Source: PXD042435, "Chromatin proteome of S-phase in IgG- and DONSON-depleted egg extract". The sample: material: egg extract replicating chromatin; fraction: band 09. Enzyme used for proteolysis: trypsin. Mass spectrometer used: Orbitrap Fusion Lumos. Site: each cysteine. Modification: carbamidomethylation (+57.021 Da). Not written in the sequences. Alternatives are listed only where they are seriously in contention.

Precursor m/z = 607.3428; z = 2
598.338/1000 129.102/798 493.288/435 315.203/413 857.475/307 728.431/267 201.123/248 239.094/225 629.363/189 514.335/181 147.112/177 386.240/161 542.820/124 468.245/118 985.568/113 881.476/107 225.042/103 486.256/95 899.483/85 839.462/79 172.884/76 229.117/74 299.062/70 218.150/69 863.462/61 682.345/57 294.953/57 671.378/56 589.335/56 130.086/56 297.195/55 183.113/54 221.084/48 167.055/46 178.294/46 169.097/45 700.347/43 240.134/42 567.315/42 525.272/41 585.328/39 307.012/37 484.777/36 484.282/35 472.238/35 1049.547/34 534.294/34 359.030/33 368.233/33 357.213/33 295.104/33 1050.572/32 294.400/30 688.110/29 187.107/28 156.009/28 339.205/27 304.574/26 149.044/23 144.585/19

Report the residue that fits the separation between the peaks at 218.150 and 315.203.
The interval measures 97.053 and matches proline (P), residue mass 97.053.

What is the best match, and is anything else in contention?
EVKEVDKAPAK (confident)

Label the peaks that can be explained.
598.34: precursor-H2O++; 129.10: y1-H2O; 493.29: y9++; 315.20: y3; 857.48: y8; 728.43: y7; 201.12: a2; 629.36: y6; 514.34: y5; 147.11: y1; 386.24: y4; 542.82: y10++; 468.25: b4-H2O; 985.57: y9; 881.48: b8-H2O; 486.26: b4; 899.48: b8; 839.46: y8-H2O; 229.12: b2; 218.15: y2; 682.35: b6-H2O; 130.09: y1-NH3; 169.10: internal AP; 700.35: b6; 240.13: internal APA; 567.32: b5-H2O; 585.33: b5; 484.78: y9-NH3++; 484.28: y9-H2O++; 472.24: internal KEVD; 534.29: b10++; 357.21: b3; 339.21: b3-H2O

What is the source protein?
B4 protein (h1-8.S, Q5XHJ2), residues 220 to 230.

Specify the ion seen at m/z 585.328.
Ion: b5. m/z: 585.328. Corresponds to the first 5 residues (EVKEV), charge 1+.